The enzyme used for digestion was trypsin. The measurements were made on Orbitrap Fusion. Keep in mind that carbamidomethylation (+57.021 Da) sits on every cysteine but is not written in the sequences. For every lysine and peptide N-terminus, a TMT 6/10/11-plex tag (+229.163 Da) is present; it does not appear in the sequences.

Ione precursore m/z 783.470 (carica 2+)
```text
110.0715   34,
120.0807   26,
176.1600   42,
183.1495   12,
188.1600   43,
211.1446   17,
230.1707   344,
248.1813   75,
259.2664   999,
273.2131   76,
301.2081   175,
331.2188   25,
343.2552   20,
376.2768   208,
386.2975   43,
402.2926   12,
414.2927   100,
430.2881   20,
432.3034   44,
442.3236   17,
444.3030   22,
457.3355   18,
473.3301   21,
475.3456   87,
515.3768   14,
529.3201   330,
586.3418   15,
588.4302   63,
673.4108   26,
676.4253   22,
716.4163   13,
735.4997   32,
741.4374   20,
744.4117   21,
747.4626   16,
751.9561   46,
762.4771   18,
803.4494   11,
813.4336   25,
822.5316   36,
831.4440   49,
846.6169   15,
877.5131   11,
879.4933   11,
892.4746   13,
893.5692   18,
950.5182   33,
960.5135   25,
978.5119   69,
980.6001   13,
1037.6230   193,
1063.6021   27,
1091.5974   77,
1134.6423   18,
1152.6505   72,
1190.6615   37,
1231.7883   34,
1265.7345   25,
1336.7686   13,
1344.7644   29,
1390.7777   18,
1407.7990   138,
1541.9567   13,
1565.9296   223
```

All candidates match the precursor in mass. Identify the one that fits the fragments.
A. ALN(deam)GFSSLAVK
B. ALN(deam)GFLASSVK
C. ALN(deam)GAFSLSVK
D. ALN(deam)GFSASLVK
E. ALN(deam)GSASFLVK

Best fit: E
The b and y ion matches total 12 for A, 12 for B, 13 for C, 14 for D and 19 for E.

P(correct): 99%
Labelled peaks: 376.2768: y1, 475.3456: y2, 588.4302: y3, 735.4997: y4, 822.5316: y5, 893.5692: y6, 980.6001: y7, 1037.6230: y8, 1152.6505: y9, 1265.7345: y10, 301.2081: b1, 414.2927: b2, 529.3201: b3, 586.3418: b4, 744.4117: b6, 831.4440: b7, 978.5119: b8, 1091.5974: b9, 1190.6615: b10, 457.3355: y2-18, 1134.6423: y9-18, 813.4336: b7-18, 273.2131: a1, 386.2975: a2, 716.4163: a6, 803.4494: a7, 950.5182: a8, 1063.6021: a9, 1565.9296: prec, 120.0807: Imm-F, 230.1707: tag ion